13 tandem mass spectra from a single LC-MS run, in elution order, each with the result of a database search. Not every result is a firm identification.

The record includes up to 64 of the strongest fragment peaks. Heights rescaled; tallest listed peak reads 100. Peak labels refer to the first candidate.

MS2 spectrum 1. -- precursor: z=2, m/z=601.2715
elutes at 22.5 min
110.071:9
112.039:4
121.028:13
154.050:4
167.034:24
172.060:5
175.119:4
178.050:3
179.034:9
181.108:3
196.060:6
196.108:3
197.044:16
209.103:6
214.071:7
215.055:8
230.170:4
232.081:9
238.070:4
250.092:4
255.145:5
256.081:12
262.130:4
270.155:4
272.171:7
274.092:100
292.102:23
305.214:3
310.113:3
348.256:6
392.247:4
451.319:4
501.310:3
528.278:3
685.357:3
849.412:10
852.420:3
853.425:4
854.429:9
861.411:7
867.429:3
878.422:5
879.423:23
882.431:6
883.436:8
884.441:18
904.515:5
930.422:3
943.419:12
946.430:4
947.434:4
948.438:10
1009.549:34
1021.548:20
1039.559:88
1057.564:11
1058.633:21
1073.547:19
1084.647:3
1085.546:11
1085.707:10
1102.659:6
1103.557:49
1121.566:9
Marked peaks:
175.12 → y1
272.17 → y2
392.25 → b1
255.15 → y2-NH3
685.36 → b4-H3PO4
501.31 → a2
110.07 → imm. H
305.21 → cleaved tag
Best candidate: [+304.2071]-SHS[+79.9663]SM[+15.9949]PR, tentative, 45%; or [+304.2071]-SHSS[+79.9663]M[+15.9949]PR, speculative, 30%; or [+304.2071]-S[+79.9663]HSSM[+15.9949]PR, speculative, 10%
Too few site-determining ions to place the modification firmly.
Protein match: Death-associated protein kinase 3 (Dapk3, O88764)

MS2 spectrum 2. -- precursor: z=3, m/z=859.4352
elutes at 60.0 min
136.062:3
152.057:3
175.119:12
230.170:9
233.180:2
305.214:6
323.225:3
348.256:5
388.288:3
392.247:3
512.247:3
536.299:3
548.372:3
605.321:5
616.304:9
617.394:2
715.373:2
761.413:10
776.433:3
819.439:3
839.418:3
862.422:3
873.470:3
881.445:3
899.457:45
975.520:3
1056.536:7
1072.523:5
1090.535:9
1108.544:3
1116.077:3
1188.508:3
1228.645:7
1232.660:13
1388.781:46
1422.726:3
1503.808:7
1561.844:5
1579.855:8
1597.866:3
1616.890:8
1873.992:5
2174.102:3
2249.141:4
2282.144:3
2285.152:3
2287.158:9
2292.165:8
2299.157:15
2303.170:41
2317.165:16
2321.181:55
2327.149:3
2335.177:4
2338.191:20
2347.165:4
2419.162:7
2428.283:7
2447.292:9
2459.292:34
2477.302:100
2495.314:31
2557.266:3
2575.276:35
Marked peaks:
175.12 → y1
616.30 → y5
715.37 → y6
899.46 → y8
1388.78 → y10
1503.81 → y11
1616.89 → y12
873.47 → y13²⁺
1873.99 → y14
392.25 → b1
536.30 → b3
1188.51 → b8
839.42 → b10²⁺
512.25 → y4-NH3
881.45 → y8-H2O
605.32 → b4-H3PO4
862.42 → b6-H3PO4
1090.54 → b8-H3PO4
1579.86 → b10-H3PO4
617.39 → int. K[+304.2071]PS
305.21 → cleaved tag
Best candidate: [+304.2071]-SGSS[+79.9663]QELDGK[+304.2071]PSVSPQER, firm, 98%
Modifications: a TMTpro tag on the N-terminus, phosphorylation on S4 and a TMTpro tag on K10 | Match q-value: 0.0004 | Protein match: Serine/arginine repetitive matrix 2 (Srrm2, A0A8I6A2Y2)

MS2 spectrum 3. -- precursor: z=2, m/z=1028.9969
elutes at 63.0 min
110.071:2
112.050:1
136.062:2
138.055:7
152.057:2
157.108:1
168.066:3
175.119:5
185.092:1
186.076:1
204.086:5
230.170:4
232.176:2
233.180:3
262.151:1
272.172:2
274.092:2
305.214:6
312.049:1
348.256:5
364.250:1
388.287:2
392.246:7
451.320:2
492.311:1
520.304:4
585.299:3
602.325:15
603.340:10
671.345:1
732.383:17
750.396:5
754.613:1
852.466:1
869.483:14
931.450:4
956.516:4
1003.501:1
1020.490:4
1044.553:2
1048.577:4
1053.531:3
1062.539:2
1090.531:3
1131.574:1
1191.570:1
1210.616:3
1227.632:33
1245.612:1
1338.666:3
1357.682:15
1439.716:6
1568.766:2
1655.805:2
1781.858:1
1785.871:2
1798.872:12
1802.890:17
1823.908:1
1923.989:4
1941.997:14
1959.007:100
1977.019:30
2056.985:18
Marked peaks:
175.12 → y1
262.15 → y2
602.33 → y6
869.48 → y9
956.52 → y10
1227.63 → y13
392.25 → b1
520.30 → b2
157.11 → y1-H2O
585.30 → y6-NH3
1338.67 → y14-H2O
1439.72 → y15-H3PO4
603.34 → b3-H3PO4
732.38 → b4-H3PO4
1003.50 → b7-H3PO4
1090.53 → b8-H3PO4
1357.68 → b11-H3PO4
364.25 → a1
492.31 → a2
1020.49 → parent-NH3²⁺
2056.99 → parent
305.21 → cleaved tag
Best candidate: [+304.2071]-SQT[+79.9663]EPSSSPGIPSGVSR, fair, 80%; or [+304.2071]-SQTEPSS[+79.9663]SPGIPSGVSR, speculative, 10%; or [+304.2071]-SQTEPS[+79.9663]SSPGIPSGVSR, speculative, 10%
Too few site-determining ions to place the modification firmly.
Protein match: 3-phosphoinositide-dependent protein kinase 1 (Pdpk1, O55173)

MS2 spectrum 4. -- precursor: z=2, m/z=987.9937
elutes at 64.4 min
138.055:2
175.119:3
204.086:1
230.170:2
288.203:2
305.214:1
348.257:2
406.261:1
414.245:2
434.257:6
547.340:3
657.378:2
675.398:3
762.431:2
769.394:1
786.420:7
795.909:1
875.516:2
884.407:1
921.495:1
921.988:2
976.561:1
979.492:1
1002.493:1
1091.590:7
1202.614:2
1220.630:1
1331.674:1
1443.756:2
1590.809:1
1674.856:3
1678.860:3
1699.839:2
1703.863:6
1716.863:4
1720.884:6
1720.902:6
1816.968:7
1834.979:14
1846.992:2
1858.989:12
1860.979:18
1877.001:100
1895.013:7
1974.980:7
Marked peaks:
175.12 → y1
288.20 → y2
434.26 → b1
547.34 → b2
675.40 → b3
762.43 → b4
875.52 → b5
976.56 → b6
1091.59 → b7
1220.63 → b8
414.25 → y4-H3PO4
786.42 → y7-H3PO4
1002.49 → y9-H3PO4
1443.76 → y13-H3PO4
1202.61 → b8-H2O
406.26 → a1
1974.98 → parent
305.21 → cleaved tag
Best candidate: [+304.2071]-EIQSITDESRGS[+79.9663]IR, fair, 80%; or [+304.2071]-EIQSITDES[+79.9663]RGSIR, speculative, 15%
Too few site-determining ions to place the modification firmly.
Protein match: Solute carrier family 12 member 5 (Slc12a5, Q63633)

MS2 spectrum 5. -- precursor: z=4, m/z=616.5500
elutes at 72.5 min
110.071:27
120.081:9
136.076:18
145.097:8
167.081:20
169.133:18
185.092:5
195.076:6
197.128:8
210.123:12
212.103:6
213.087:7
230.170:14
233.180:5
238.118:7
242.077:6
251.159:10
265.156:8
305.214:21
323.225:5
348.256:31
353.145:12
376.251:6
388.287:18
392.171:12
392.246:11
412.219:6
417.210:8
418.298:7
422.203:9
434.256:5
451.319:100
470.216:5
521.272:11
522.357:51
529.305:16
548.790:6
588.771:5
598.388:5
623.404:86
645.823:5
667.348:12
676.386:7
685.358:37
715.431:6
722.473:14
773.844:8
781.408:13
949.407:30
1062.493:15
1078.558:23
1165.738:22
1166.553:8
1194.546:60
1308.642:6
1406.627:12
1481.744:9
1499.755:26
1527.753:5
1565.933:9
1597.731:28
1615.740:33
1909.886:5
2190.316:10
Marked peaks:
451.32 → y1
522.36 → y2
623.40 → y3
722.47 → y4
392.25 → b1
529.31 → b2
265.16 → b2²⁺
392.17 → b4²⁺
1194.55 → b8
1406.63 → b10
685.36 → b4-H3PO4
949.41 → b6-H2O
1062.49 → b7-H2O
548.79 → b8-H3PO4²⁺
588.77 → b8-H2O²⁺
1308.64 → b10-H3PO4
773.84 → b12-H3PO4²⁺
1166.55 → a8
167.08 → int. PS-H2O
169.13 → int. PV-CO
185.09 → int. PS
197.13 → int. PV
212.10 → int. NP
213.09 → int. PD
412.22 → int. PSLN
110.07 → imm. H
305.21 → cleaved tag
Best candidate: [+304.2071]-SHSS[+79.9663]PSLNPDAS[+79.9663]PVTAK[+304.2071], fair, 75%; or [+304.2071]-SHS[+79.9663]SPSLNPDAS[+79.9663]PVTAK[+304.2071], speculative, 25%
Too few site-determining ions to place the modification firmly.
Protein match: Pleckstrin and Sec7 domain containing 3 (Psd3, A0A8I5Y8H6)

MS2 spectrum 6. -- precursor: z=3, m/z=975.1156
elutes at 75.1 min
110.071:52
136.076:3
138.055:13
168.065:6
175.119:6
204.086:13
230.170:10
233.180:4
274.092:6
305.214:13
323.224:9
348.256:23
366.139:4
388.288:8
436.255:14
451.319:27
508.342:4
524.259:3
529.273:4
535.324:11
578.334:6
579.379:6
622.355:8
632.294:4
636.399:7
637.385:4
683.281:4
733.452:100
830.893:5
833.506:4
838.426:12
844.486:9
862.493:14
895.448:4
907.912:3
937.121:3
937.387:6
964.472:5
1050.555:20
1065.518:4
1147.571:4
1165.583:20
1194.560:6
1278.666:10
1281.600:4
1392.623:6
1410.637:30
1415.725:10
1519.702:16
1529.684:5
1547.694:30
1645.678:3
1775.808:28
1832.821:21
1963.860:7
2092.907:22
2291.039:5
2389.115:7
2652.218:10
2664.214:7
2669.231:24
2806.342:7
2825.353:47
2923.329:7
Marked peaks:
451.32 → y1
579.38 → y2
636.40 → y3
733.45 → y4
862.49 → y5
1050.56 → y7
1165.58 → y8
1278.67 → y9
1415.73 → y10
436.26 → b1
535.32 → b2
622.36 → b3
838.43 → b5
895.45 → b6
1645.68 → b12
937.39 → b14²⁺
844.49 → y5-H2O
1147.57 → y8-H2O
2291.04 → y19-H3PO4
964.47 → b7-H3PO4
1065.52 → b8-H3PO4
1194.56 → b9-H3PO4
1281.60 → b10-H3PO4
1410.64 → b11-H3PO4
1547.69 → b12-H3PO4
830.89 → b13-H3PO4²⁺
1775.81 → b14-H3PO4
1832.82 → b15-H3PO4
1963.86 → b16-H3PO4
2092.91 → b17-H3PO4
2923.33 → parent
110.07 → imm. H
305.21 → cleaved tag
Best candidate: [+304.2071]-MVSSEGS[+79.9663]TESEHLDGMEPGQK[+304.2071], fair, 75%; or [+304.2071]-MVSSEGST[+79.9663]ESEHLDGMEPGQK[+304.2071], speculative, 15%; or [+304.2071]-MVSSEGSTES[+79.9663]EHLDGMEPGQK[+304.2071], speculative, 5%
Too few site-determining ions to place the modification firmly.
Protein match: PTPRF interacting protein alpha 2 (Ppfia2, A0A8I6AM56)

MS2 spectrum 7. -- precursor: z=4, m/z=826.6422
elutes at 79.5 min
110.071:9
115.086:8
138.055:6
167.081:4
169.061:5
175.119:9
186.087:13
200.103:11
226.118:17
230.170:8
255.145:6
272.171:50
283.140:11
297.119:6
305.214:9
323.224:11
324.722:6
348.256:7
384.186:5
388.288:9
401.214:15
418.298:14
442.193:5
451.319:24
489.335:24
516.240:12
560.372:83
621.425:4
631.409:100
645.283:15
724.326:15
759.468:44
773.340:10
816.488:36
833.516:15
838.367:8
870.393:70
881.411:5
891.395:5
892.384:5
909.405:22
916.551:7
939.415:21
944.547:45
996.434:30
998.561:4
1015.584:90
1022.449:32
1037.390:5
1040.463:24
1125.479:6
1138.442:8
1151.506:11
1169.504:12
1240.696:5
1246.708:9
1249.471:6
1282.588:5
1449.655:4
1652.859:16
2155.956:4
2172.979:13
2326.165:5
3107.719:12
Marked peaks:
175.12 → y1
272.17 → y2
401.21 → y3
516.24 → y4
645.28 → y5
773.34 → y6
870.39 → y7
1037.39 → y8
1138.44 → y9
418.30 → b1
489.34 → b2
560.37 → b3
631.41 → b4
759.47 → b5
816.49 → b6
944.55 → b7
1015.58 → b8
1240.70 → b10
255.15 → y2-NH3
384.19 → y3-NH3
939.42 → y8-H3PO4
1040.46 → y9-H3PO4
1169.50 → y10-H3PO4
1249.47 → y10-H2O
1282.59 → y11-H3PO4
998.56 → b8-NH3
916.55 → a7
186.09 → int. QG
200.10 → int. AQ
226.12 → int. PQ
283.14 → int. PQG
442.19 → int. PTQD
305.21 → cleaved tag
Best candidate: [+304.2071]-LAAAQGQAPQGPTQDGGALETS[+79.9663]PQEDEPR, firm, 99%
Modifications: a TMTpro tag on the N-terminus and phosphorylation on S22 | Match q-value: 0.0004 | Protein match: Elongation factor-like GTPase 1 (Efl1, A6JCK4)

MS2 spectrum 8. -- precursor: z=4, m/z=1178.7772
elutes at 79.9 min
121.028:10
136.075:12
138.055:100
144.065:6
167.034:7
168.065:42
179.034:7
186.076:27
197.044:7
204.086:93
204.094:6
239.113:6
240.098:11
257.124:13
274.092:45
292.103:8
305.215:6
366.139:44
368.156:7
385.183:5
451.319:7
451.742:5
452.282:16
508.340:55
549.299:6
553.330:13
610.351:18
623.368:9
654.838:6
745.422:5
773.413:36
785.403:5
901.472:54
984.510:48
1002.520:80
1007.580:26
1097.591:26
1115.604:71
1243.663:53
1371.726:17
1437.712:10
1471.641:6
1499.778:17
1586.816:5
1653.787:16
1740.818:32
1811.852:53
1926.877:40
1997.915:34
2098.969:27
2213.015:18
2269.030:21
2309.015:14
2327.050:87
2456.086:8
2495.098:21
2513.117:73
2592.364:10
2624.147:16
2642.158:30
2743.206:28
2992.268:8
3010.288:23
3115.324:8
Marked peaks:
451.32 → y1
508.34 → y2
623.37 → y3
1007.58 → y6
654.84 → y9²⁺
1437.71 → y10
1653.79 → y12
1740.82 → y13
1811.85 → y14
1926.88 → y15
1997.92 → y16
2098.97 → y17
2213.02 → y18
2327.05 → y20
2456.09 → y21
2513.12 → y22
2642.16 → y23
2743.21 → y24
452.28 → b1
553.33 → b2
610.35 → b3
773.41 → b4
901.47 → b5
1002.52 → b6
1115.60 → b7
1243.66 → b8
1371.73 → b9
1499.78 → b10
1586.82 → b11
2495.10 → y22-H2O
2624.15 → y23-H2O
3115.32 → y28-H3PO4
984.51 → b6-H2O
1097.59 → b7-H2O
745.42 → a4
257.12 → int. QQ
385.18 → int. QQQ
136.08 → imm. Y
305.22 → cleaved tag
Best candidate: [+304.2071]-FTGYQTIQQQSSS[+79.9663]ETEGEGGNTADASSEEEGDRVEDGK[+304.2071], tentative, 40%; or [+304.2071]-FTGYQTIQQQSS[+79.9663]SETEGEGGNTADASSEEEGDRVEDGK[+304.2071], speculative, 30%; or [+304.2071]-FTGYQTIQQQSSSET[+79.9663]EGEGGNTADASSEEEGDRVEDGK[+304.2071], speculative, 10%; or [+304.2071]-FTGYQTIQQQSSSETEGEGGNT[+79.9663]ADASSEEEGDRVEDGK[+304.2071], speculative, 10%
Too few site-determining ions to place the modification firmly.
Protein match: Hepatoma-derived growth factor-related protein 3 (Hdgfl3, Q923W4)

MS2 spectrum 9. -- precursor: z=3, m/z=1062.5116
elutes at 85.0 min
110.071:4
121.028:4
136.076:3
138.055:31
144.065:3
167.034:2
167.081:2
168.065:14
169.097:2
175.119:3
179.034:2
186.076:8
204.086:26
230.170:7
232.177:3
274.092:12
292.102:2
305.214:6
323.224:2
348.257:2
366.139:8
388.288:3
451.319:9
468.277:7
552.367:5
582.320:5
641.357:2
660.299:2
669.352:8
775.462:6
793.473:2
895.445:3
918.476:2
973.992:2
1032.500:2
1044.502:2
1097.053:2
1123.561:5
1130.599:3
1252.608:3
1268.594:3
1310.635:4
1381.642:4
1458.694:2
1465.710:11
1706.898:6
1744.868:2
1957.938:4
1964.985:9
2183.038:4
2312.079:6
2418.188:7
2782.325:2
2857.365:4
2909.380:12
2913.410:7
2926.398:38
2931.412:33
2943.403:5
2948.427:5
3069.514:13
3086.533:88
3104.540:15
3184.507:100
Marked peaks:
451.32 → y1
552.37 → y2
468.28 → b1
582.32 → b2
669.35 → b3
895.45 → b5
1123.56 → b7
1252.61 → b8
1381.64 → b9
1957.94 → b14
775.46 → y5-H3PO4
1130.60 → y8-H3PO4
1706.90 → y13-H3PO4
918.48 → y14-H3PO4²⁺
1964.99 → y15-H3PO4
1097.05 → y17-H3PO4²⁺
1310.64 → y21-H3PO4²⁺
1268.59 → b20-H3PO4²⁺
641.36 → a3
136.08 → imm. Y
305.21 → cleaved tag
Best candidate: [+304.2071]-YNSPELDEEGYSIRPEEPGS[+79.9663]TK[+304.2071], fair, 80%; or [+304.2071]-YNSPELDEEGYS[+79.9663]IRPEEPGSTK[+304.2071], speculative, 10%
Too few site-determining ions to place the modification firmly.
Protein match: SH3-containing GRB2-like protein 3-interacting protein 1 (Sgip1, P0DJJ3)

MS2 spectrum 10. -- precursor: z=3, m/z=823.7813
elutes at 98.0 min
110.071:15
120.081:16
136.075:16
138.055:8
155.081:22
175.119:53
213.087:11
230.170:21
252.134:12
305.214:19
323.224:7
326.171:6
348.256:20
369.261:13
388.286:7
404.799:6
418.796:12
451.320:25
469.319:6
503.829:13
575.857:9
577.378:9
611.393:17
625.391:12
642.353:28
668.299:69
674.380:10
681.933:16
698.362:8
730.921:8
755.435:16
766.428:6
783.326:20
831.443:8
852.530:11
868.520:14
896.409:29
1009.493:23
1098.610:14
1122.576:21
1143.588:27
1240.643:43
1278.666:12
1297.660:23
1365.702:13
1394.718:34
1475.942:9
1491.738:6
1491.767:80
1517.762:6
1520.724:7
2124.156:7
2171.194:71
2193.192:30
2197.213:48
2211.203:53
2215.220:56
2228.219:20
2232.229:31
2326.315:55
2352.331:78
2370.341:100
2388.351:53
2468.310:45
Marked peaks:
175.12 → y1
668.30 → y5
783.33 → y6
896.41 → y7
1009.49 → y8
1122.58 → y9
1278.67 → y11
1365.70 → y12
369.26 → b1²⁺
418.80 → b2²⁺
469.32 → b3²⁺
674.38 → b7²⁺
730.92 → b8²⁺
503.83 → b4-H3PO4²⁺
575.86 → b6-H3PO4²⁺
625.39 → b7-H3PO4²⁺
681.93 → b8-H3PO4²⁺
1475.94 → b9-H3PO4
852.53 → b11-H3PO4²⁺
136.08 → imm. Y
305.21 → cleaved tag
Best candidate: [+304.2071]-K[+304.2071]VTS[+79.9663]SGVLLLDNYTDR, good, 95%
Modifications: a TMTpro tag on the N-terminus, a TMTpro tag on K1 and phosphorylation on S4 | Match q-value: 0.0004 | Protein match: 3',5'-cyclic-AMP phosphodiesterase 4B (Pde4b, P14646)

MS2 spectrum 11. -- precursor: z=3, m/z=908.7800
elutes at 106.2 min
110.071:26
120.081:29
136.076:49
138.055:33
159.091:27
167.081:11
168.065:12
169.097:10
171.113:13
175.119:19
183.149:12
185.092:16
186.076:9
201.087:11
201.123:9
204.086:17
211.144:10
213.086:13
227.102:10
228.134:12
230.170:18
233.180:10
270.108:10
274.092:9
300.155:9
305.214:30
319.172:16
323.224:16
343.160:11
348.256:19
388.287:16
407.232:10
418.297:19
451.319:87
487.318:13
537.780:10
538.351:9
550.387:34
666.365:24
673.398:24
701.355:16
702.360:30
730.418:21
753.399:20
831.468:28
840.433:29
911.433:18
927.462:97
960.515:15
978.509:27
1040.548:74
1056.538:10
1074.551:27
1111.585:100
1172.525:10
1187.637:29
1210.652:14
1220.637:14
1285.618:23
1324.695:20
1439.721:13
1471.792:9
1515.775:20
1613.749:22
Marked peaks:
175.12 → y1
319.17 → y3
666.37 → y6
753.40 → y7
840.43 → y8
927.46 → y9
1040.55 → y10
1111.59 → y11
1210.65 → y12
1324.70 → y13
1439.72 → y14
418.30 → b1
1172.53 → b7
1285.62 → b8
1613.75 → b11
487.32 → b2-H3PO4
673.40 → b3-H3PO4
730.42 → b4-H3PO4
831.47 → b5-H3PO4
911.43 → b5-H2O
960.52 → b6-H3PO4
1074.55 → b7-H3PO4
1187.64 → b8-H3PO4
1515.78 → b11-H3PO4
167.08 → int. SP-H2O
171.11 → int. VA
183.15 → int. PI-CO
185.09 → int. SP
201.12 → int. LS
211.14 → int. PI
228.13 → int. NL
343.16 → int. NLD
110.07 → imm. H
159.09 → imm. W
305.21 → cleaved tag
Best candidate: [+304.2071]-LS[+79.9663]WGTENLDNVALSSSPIHSGR, firm, 99%
Modifications: a TMTpro tag on the N-terminus and phosphorylation on S2 | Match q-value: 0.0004 | Protein match: Ankyrin 2 (Ank2, F1M9N9)

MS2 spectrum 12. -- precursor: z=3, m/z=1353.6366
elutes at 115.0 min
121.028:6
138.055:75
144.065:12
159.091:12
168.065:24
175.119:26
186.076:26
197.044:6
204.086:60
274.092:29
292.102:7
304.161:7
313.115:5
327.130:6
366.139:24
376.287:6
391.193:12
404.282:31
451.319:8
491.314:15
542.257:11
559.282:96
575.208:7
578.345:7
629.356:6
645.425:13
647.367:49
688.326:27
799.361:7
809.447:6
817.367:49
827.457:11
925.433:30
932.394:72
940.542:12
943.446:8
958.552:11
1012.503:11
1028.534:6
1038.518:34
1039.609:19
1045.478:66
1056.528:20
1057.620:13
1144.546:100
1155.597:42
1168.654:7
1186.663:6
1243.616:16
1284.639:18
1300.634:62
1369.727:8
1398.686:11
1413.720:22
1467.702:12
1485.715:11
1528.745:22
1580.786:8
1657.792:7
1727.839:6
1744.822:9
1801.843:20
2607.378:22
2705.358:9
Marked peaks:
175.12 → y1
304.16 → y2
391.19 → y3
559.28 → y5
688.33 → y6
817.37 → y7
932.39 → y8
1045.48 → y9
1144.55 → y10
1243.62 → y11
1300.63 → y12
1413.72 → y13
1528.75 → y14
1657.79 → y15
1744.82 → y16
1801.84 → y17
404.28 → b1
491.31 → b2
578.35 → b3
943.45 → b6
1056.53 → b7
1155.60 → b8
1284.64 → b9
1398.69 → b10
1485.72 → b11
1727.84 → b13
542.26 → y5-NH3
799.36 → y7-H2O
647.37 → b4-H3PO4
925.43 → b6-H2O
958.55 → b7-H3PO4
1038.52 → b7-H2O
1057.62 → b8-H3PO4
1186.66 → b9-H3PO4
1467.70 → b11-H2O
1580.79 → b12-H2O
376.29 → a1
1028.53 → a7
159.09 → imm. W
Best candidate: [+304.2071]-VSSS[+79.9663]PTLVENSLEQSEWGSEDLGVVIDEEPASER, firm, 98%
Modifications: a TMTpro tag on the N-terminus and phosphorylation on S4 | Protein match: Echinoderm microtubule-associated protein-like 4 (Eml4, A0A0G2K2Z0)

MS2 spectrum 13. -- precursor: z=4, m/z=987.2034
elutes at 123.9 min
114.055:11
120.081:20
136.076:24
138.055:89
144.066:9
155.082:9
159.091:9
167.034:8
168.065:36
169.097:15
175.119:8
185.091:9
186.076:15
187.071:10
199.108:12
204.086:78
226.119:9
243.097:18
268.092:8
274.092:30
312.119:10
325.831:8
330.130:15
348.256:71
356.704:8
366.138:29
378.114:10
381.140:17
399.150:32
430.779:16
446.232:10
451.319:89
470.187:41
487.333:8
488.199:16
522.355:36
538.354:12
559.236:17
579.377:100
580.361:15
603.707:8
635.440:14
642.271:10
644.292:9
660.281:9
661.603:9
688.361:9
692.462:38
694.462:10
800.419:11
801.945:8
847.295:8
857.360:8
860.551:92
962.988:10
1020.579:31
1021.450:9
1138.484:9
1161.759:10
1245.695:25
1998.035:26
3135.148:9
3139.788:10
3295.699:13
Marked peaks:
451.32 → y1
522.36 → y2
579.38 → y3
692.46 → y4
860.55 → y6
430.78 → y6²⁺
1020.58 → y7
1245.70 → y10
114.06 → b1
243.10 → b2
330.13 → b3
488.20 → b5
559.24 → b6
660.28 → b7
800.42 → y16-H2O²⁺
1998.04 → y20-H2O
312.12 → b3-H2O
399.15 → b4-H2O
470.19 → b5-H2O
642.27 → b7-H2O
857.36 → b9-H3PO4
155.08 → int. PG
169.10 → int. PA
185.09 → int. PS
226.12 → int. PGA
Best candidate: [+42.0106]-AESSAATQS[+79.9663]PSVSSSSSGAEPSTLGGGGGSPGAC[+57.0215]PALGAK[+304.2071], fair, 65%; or [+42.0106]-AESSAATQSPSVSSSSSGAEPSTLGGGGGS[+79.9663]PGAC[+57.0215]PALGAK[+304.2071], speculative, 15%; or something unlisted, speculative, 20%
Too few site-determining ions to place the modification firmly.

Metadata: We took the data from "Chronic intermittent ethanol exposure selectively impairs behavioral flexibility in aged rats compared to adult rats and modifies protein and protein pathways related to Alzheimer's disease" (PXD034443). The sample under study is from Rattus norvegicus. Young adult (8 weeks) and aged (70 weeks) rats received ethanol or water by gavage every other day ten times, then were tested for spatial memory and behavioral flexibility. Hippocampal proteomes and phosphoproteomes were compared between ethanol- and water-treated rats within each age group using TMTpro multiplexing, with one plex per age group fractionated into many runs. The sample: material: hippocampus; time: aged (70 weeks old at start); extract: phosphopeptide enrichment; tmt mix: ethanol gavage and water gavage rats; fraction: 4. The proteins had been digested by trypsin. Instrument: Q Exactive HF.